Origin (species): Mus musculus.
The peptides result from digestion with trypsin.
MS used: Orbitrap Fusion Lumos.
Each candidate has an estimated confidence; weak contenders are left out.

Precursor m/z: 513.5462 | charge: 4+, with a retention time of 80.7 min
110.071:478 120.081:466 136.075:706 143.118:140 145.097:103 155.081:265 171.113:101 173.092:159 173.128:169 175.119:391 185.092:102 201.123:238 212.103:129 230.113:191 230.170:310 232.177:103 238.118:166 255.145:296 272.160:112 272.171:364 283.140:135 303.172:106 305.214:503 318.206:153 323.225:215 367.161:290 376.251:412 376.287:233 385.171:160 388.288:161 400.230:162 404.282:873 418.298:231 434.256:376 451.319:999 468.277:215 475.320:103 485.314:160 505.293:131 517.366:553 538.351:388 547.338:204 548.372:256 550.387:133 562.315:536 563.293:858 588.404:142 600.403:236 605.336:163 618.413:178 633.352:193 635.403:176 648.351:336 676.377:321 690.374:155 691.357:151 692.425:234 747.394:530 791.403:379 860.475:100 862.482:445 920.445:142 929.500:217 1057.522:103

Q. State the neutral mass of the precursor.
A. Take the m/z, subtract 1.00728, multiply what remains by 4, and you get 2050.156 Da.

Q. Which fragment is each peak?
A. 451.319: y1 | 538.351: y2 | 635.403: y3 | 318.206: y3(2+) | 692.425: y4 | 434.256: b1 | 505.293: b2 | 562.315: b3 | 633.352: b4 | 690.374: b5 | 747.394: b6 | 860.475: b7 | 929.500: b8-H2O | 272.160: internal SIA | 305.214: cleaved tag

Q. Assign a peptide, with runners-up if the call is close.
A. (tmtpro)-EAGAGGLSIAVEGPSK(tmtpro)
Confidence: near certain, 99%

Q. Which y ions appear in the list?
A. y1, y2, y3 and y4.

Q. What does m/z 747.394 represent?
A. Assignment for m/z 747.394: b6, i.e. the first 6 residues (EAGAGG), charge 1+.